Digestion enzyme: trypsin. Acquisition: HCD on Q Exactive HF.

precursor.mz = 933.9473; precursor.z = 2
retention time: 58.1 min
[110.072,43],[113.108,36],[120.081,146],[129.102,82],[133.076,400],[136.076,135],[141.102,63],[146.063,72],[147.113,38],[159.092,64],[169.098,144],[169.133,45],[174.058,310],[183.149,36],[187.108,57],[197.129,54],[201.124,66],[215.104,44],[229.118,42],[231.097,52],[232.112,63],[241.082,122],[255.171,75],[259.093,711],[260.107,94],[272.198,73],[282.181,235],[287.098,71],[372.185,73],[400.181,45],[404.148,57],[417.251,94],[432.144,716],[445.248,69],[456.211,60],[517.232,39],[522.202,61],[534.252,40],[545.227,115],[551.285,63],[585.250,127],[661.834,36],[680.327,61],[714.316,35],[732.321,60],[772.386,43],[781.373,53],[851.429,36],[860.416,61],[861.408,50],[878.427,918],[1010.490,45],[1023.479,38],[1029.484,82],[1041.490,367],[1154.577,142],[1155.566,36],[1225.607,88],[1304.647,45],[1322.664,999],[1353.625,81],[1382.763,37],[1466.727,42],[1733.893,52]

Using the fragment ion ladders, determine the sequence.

The neutral mass of the precursor (m/z 933.9473, 2+) is 1865.880 Da.

Starting from water plus a proton (19.018), the y series reads from the C-terminus:
y1 147.113: +128.095 = K
y 551.285: +404.172 = a gap that this step does not resolve
y 680.327: +129.042 = E
y 781.373: +101.046 = T
y 878.427: +97.054 = P
y 1041.490: +163.063 = Y
y 1154.577: +113.087 = L/I
y 1225.607: +71.030 = A
y 1322.664: +97.057 = P
From the final y ion to the whole peptide (MH+): 544.22 = a gap that this step does not resolve

The b series is read from the N-terminus and starts from a proton (1.007):
b1 174.058: +173.051 = M with the terminal +42.01
b3 432.144: +258.086 = perhaps E + E
b4 545.227: +113.083 = L/I

Combined: (ac)-M<258.086>LPALYPTE<404.172>K. These steps give only the mass of each gap. Leu and Ile weigh the same, so both are written L.

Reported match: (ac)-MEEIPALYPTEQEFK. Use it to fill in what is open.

- EE: calculated 258.085, observed 258.086
- QEF: calculated 404.170, observed 404.172
Whole peptide: calculated 1865.876 Da, measured 1865.880.

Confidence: very strong, 99%
Annotation: {"1322.664": "y11", "878.427": "y7", "432.144": "b3", "259.093": "internal EE", "1041.490": "y8", "174.058": "b1", "282.181": "internal IPA", "120.081": "imm. F", "169.098": "internal PA", "1154.577": "y9", "136.076": "imm. Y", "585.250": "internal PTEQE", "241.082": "internal EE-18", "545.227": "b4", "1225.607": "y10", "129.102": "y1-18", "146.063": "a1", "445.248": "internal PALY", "141.102": "internal PA-28", "551.285": "y4", "680.327": "y5", "860.416": "y7-18", "456.211": "internal PTEQ", "732.321": "internal PTEQEF", "404.148": "a3", "781.373": "y6", "231.097": "internal TE", "1304.647": "y11-18", "534.252": "y4-17", "517.232": "a4", "147.113": "y1", "1023.479": "y8-18", "661.834": "y11^2"}